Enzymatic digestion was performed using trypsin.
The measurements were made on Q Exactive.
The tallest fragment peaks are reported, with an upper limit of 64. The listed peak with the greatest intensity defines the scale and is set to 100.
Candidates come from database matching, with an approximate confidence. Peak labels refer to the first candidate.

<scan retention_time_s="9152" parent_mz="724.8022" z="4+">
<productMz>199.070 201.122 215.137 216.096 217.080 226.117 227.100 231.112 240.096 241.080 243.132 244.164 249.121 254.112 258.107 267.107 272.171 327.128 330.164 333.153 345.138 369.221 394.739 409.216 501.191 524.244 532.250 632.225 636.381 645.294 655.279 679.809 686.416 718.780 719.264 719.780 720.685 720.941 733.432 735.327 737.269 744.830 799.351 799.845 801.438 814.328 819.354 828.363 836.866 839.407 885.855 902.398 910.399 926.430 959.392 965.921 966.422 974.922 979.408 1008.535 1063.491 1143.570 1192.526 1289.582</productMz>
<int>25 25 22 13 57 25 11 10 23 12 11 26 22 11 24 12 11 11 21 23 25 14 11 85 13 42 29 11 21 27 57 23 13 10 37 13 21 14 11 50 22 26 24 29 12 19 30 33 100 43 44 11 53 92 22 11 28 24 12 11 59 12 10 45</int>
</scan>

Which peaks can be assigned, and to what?
* 199.070 = b2-H2O
* 201.122 = int SI
* 215.137 = int IE-CO
* 216.096 = int QS
* 217.080 = b2
* 227.100 = int PE
* 240.096 = int EQ-H2O
* 243.132 = int IE
* 254.112 = y4-NH3++
* 258.107 = int EQ
* 267.107 = int EH
* 327.128 = b3-H2O
* 330.164 = int SIE
* 333.153 = int FGQ
* 345.138 = b3
* 409.216 = y3
* 501.191 = b5-H2O
* 524.244 = y4
* 532.250 = y9++
* 632.225 = b6-H2O
* 645.294 = y11++
* 655.279 = y5
* 679.809 = y12-H3PO4++
* 719.264 = b7-H2O
* 719.780 = y12-H2O++
* 737.269 = b7
* 836.866 = y15-H3PO4++
* 839.407 = y7
* 885.855 = y15++
* 910.399 = y16-H3PO4++
* 926.430 = y8
* 959.392 = y16++
* 974.922 = y17-H3PO4++
* 979.408 = b9
* 1063.491 = y9
* 1192.526 = y10
* 1289.582 = y11

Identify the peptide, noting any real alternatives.
  SEQSSMSIEFGQES(ph)PEHSLAMDFSR, confident

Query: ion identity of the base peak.
The ion at m/z 836.866 is y15-H3PO4++, corresponding to the last 15 residues (GQESPEHSLAMDFSR), charge 2+ after loss of phosphoric acid.

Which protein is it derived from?
Microtubule-associated protein 1B (Map1b, P15205, Rattus norvegicus), residues 1633 to 1657 (shared; other genes: 2).